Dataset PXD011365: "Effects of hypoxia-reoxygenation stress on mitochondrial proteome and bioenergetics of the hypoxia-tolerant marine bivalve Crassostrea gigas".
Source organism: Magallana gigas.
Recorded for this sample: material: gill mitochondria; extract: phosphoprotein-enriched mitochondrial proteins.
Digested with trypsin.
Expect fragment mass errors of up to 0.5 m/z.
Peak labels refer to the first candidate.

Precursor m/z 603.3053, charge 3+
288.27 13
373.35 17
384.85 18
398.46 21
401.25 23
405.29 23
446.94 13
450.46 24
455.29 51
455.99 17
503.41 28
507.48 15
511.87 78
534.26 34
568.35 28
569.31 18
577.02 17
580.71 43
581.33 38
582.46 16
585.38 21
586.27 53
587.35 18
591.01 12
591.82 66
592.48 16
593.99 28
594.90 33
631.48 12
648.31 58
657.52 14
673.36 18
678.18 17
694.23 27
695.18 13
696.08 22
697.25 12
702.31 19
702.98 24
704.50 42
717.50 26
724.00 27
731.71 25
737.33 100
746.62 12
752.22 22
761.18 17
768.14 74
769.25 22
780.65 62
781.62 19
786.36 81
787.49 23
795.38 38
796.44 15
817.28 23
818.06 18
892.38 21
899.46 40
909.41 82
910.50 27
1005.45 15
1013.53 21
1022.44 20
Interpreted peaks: {"y3 +MVR": 405.29, "y4 +E": 534.26, "y5 +N": 648.31, "y6 +F": 795.38, "y7 +N": 909.41, "y7++": 455.29, "y8 +I": 1022.44, "y8++": 511.87, "y12++": 704.50, "y13++ +I": 761.18, "b4": 401.25, "b6 +GQ": 586.27, "b7 +S": 673.36, "b8 +I": 786.36, "b9 +I": 899.46, "b9++": 450.46, "b10 +N": 1013.53, "b10++": 507.48, "b11++ +F": 580.71, "b13++ +NE": 702.31, "b14++ +M": 768.14, "y7-NH3": 892.38, "b8-H2O++": 384.85, "y9++ or b6-H2O": 568.35, "b6 13C": 587.35, "b8 13C": 787.49, "y6 13C": 796.44, "y7 13C": 910.50}
Peptide: TGEIGQSIINFNEMVR (0.99)
PTMs: none
Calculated mass: 1806.8934 Da
Error: +0.4 ppm
Explained intensity: 53%
Cleavages seen: 11 of 15
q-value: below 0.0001
Measured neutral mass: 1806.894 Da
Order not shown by the fragments: T1-E3, G5-Q6, V15-R16